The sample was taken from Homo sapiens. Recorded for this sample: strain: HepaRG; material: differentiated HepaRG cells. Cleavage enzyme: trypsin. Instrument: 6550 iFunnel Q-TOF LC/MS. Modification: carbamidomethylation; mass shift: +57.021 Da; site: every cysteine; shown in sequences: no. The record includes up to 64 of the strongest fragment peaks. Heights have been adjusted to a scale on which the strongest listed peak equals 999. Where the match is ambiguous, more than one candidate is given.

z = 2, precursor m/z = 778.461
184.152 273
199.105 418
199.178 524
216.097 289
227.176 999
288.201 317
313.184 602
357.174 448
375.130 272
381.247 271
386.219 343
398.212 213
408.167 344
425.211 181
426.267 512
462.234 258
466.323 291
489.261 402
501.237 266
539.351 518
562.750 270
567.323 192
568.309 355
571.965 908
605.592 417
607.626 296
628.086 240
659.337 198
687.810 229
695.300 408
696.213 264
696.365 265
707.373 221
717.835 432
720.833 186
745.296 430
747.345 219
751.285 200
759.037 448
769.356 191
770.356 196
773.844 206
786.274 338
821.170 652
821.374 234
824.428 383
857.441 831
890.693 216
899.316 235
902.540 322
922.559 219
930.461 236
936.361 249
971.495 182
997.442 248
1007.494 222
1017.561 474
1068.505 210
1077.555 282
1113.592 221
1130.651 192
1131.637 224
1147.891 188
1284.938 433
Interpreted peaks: 199.178 is a2 | 227.176 is b2 | 288.201 is y2 | 426.267 is b4 | 539.351 is b5 | 902.540 is y8 | 1017.561 is y9 | 1130.651 is y10
Interpretation: LLAQLDPSLVAFLR - 0.90
Mods: none | Formula: C73H122N18O19 | Calculated monoisotopic mass: 1554.9134 Da | Backbone bonds with an ion: 5 of 13 | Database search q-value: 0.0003 | Source protein: RNA polymerase II-associated protein 1 (RPAP1, Q9BWH6) | Location: 250-263 | Precursor neutral mass: 1554.907 Da | Order not fixed by the main ion series: A3-Q4, P7-F12, L13-R14